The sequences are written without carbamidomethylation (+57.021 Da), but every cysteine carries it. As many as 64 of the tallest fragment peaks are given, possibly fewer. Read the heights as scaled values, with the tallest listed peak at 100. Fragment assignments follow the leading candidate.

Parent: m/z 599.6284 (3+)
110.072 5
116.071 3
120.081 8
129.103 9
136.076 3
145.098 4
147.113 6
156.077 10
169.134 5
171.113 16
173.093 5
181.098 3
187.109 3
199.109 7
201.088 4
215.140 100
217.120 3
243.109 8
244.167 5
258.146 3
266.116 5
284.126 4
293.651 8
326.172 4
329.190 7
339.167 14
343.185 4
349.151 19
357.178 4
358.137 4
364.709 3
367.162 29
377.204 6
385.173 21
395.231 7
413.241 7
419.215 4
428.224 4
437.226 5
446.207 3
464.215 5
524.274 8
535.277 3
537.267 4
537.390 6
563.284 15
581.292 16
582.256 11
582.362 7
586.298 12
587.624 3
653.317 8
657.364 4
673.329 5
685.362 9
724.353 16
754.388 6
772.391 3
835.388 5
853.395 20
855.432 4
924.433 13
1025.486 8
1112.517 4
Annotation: 147.113 [y1], 377.204 [y3], 524.274 [y4], 653.317 [y5], 724.353 [y6], 853.395 [y7], 924.433 [y8], 1025.486 [y9], 1112.517 [y10], 586.298 [b5], 293.651 [b5 2+], 685.362 [b6], 343.185 [b6 2+], 772.391 [b7], 437.226 [b8 2+], 537.267 [b10 2+], 129.103 [y1-H2O], 258.146 [y2-H2O], 835.388 [y7-H2O], 754.388 [b7-H2O], 855.432 [b8-H2O], 428.224 [b8-H2O 2+], 120.081 [imm. F]
Putative IDs:
1. KRGEDVSTAEAEFTEK - 99%
Theoretical neutral mass: 1795.8588 Da
Mass error: +2.5 ppm
Matched intensity: 30%
Backbone bonds with an ion: 10 of 15
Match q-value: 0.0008
Protein match: Glutathione S-transferase omega (gsto2, A0AB32T4I1)
Location: 190-205
Protein's organism: Danio rerio
Observed mass: 1795.863 Da
Residues the ladder does not order: K1-D5, T14-E15

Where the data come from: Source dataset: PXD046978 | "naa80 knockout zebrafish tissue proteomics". The sample was obtained from Danio rerio. The protease here was trypsin. Instrument and fragmentation method: Orbitrap Exploris 480, HCD.